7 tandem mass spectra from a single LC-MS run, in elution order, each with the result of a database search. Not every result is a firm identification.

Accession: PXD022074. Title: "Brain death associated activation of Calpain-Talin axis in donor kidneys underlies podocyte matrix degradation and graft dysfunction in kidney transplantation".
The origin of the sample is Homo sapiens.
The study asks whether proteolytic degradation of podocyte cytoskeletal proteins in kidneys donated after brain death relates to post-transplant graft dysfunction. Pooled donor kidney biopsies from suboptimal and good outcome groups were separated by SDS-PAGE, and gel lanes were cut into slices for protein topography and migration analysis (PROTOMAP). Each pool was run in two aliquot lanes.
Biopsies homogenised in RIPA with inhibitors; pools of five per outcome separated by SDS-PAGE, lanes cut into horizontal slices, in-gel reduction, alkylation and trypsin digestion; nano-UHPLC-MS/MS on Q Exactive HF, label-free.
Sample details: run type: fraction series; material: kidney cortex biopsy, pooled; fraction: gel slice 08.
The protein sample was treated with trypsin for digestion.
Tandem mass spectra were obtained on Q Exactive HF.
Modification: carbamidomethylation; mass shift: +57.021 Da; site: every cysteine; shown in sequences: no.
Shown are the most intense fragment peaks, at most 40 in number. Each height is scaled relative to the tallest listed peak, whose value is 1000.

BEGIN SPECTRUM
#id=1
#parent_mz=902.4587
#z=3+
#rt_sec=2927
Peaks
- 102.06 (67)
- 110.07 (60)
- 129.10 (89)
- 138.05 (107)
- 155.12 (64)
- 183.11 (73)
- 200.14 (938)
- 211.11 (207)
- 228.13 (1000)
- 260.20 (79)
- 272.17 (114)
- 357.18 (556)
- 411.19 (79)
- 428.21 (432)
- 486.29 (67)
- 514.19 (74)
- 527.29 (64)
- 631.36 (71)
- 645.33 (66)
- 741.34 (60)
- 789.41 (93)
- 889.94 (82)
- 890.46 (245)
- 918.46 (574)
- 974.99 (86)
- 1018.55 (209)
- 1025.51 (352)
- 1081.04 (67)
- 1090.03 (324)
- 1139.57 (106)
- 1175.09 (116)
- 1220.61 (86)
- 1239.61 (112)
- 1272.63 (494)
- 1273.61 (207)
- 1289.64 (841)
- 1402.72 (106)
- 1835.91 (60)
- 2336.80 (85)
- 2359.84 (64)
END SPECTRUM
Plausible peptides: {"QVTAQDIRNKVMNSSNQLCEQLK as its M+1 isotope": "very low", "INGDKTDYLTVDQLVSFLNEHQR": "very low", "QVTAQDIRNKVMNSSN(+0.98)QLCEQLK": "very low"}
Assignments, taking the likeliest candidate:
y2 260.20
y7 918.46
y16++ 974.99
b2 228.13
y1-H2O 129.10
b2-NH3 211.11
a2 200.14
internal QDI 357.18
internal AQDI 428.21
immonium E 102.06

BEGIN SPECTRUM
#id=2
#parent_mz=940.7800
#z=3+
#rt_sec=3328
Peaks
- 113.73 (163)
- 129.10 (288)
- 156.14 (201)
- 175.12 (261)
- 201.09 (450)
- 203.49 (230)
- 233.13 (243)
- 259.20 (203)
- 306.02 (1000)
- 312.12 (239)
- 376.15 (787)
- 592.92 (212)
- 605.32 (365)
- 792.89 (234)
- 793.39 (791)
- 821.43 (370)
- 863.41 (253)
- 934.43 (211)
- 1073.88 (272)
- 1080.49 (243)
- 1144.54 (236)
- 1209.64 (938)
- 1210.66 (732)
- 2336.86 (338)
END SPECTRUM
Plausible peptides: {"EAEAMKATEDGTPYDPYKALWFER as its M+2 isotope": "low"}
Assignments:
y1 175.12
y6 821.43
y9 1209.64
y9++ 605.32
y12++ 792.89
b2 201.09
y14-NH3++ 863.41
b3-H2O 312.12
precursor-NH3+++ 934.43
internal PYD 376.15
y12++ M+1 793.39

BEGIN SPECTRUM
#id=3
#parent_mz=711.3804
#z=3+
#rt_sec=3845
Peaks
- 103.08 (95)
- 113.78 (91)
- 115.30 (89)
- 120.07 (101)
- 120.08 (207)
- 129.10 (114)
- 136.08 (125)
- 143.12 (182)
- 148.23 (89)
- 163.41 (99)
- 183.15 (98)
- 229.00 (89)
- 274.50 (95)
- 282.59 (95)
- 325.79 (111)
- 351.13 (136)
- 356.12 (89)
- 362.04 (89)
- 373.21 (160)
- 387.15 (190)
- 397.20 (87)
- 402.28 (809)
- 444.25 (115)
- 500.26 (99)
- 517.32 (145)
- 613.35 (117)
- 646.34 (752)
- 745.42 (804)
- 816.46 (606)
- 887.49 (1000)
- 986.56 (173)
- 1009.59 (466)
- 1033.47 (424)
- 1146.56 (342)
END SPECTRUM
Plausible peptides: {"(+42.01)-ESQFLKEELVAAVEDVRK": "fairly high"}
Molecular formula: C94H154N24O32; Calculated monoisotopic mass: 2131.1161 Da; Source protein: Catenin alpha-1 (CTNNA1, P35221); Protein positions: 82-99
Assignments:
y3 402.28
y5 646.34
y6 745.42
y6++ 373.21
y7 816.46
y8 887.49
y8++ 444.25
y9 986.56
b3 387.15
b8 1033.47
b9 1146.56
y1-H2O 129.10
immonium F 120.08

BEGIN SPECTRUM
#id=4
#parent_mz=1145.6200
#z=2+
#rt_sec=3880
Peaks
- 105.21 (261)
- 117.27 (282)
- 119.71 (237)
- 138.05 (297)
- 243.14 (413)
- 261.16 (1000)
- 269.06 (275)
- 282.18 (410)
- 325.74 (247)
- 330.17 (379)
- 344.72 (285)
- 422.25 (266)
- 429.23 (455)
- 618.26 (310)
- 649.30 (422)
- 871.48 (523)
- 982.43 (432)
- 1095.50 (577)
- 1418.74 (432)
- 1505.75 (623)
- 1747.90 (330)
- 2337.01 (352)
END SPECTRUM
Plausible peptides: {"VSLELGGKSPLIIFADCDLNK as its M+1 isotope": "fairly high"}
Molecular formula: C102H169N25O32S; Calculated monoisotopic mass: 2288.2086 Da; Source protein: Cytosolic 10-formyltetrahydrofolate dehydrogenase (ALDH1L1, O75891); Protein positions: 670-690
Assignments:
y2 261.16
y5 649.30
y8 982.43
y9 1095.50
y12 1418.74
y13 1505.75
y16 1747.90
b4 429.23
b9 871.48
b3-H2O 282.18
internal SLE 330.17

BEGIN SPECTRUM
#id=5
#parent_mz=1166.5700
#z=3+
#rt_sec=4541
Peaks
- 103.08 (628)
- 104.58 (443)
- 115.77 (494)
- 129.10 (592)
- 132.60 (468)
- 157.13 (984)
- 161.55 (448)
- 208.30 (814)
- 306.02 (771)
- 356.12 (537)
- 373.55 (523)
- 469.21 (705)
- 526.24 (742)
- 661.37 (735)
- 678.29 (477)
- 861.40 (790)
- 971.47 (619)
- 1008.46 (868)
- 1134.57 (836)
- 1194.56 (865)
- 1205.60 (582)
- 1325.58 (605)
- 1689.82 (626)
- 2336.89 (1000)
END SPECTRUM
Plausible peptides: {"AIANECQANFISIKGPELLTMWFGESEANVR as its M+2 isotope": "very low", "AIAN(+0.98)ECQANFISIKGPELLTMWFGESEANVR as its M+1 isotope": "very low", "AIANECQAN(+0.98)FISIKGPELLTMWFGESEANVR as its M+1 isotope": "very low", "AIANECQ(+0.98)ANFISIKGPELLTMWFGESEANVR as its M+1 isotope": "very low"}
Deamidation and a 13C precursor both add about 1 Da.
Assignments, taking the likeliest candidate:
y8 861.40
y9 1008.46
y10 1194.56
y11 1325.58
a2 157.13

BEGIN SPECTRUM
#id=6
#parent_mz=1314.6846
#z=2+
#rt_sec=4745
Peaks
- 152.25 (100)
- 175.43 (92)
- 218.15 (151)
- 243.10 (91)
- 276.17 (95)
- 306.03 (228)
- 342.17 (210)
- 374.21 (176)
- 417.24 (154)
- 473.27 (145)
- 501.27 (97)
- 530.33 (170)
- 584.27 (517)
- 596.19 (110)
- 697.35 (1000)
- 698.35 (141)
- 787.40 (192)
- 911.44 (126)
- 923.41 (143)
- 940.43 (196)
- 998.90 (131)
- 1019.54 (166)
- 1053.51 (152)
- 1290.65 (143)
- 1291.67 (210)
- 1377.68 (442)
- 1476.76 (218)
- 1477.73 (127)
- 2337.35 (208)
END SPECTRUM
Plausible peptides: {"(+42.01)-AEVQNLGGELVVSGVDSAMSLIQAAK": "fairly high"}
Molecular formula: C112H190N30O40S; Calculated monoisotopic mass: 2627.3476 Da; Source protein: Catenin alpha-1 (CTNNA1, P35221); Protein positions: 798-823
Assignments:
y2 218.15
y4 417.24
y5 530.33
y10 1019.54
y13 1290.65
y14 1377.68
y15 1476.76
b2 243.10
b3 342.17
b5 584.27
b6 697.35
b9 940.43
b10 1053.51
b9-NH3 923.41
b15-NH3 1477.73

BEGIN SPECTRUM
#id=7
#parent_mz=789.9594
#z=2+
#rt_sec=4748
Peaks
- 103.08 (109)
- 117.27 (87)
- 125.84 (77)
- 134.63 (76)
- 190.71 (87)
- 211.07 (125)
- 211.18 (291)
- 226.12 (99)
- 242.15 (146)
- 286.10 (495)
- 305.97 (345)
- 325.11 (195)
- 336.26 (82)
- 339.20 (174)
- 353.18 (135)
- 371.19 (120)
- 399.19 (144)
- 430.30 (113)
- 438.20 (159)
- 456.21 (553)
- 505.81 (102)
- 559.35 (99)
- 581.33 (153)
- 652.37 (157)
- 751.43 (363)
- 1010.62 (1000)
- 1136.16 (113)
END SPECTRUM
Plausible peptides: {"(+42.01)-ADGLGIPQLLEAVLK": "low"}
Assignments:
y4 430.30
y5 559.35
y9 1010.62
y9++ 505.81
b3 286.10
b4 399.19
b5 456.21
b2-H2O 211.07
b5-H2O 438.20
a4 371.19
internal PQ 226.12
internal QL 242.15
internal IPQ 339.20
internal PQLLE 581.33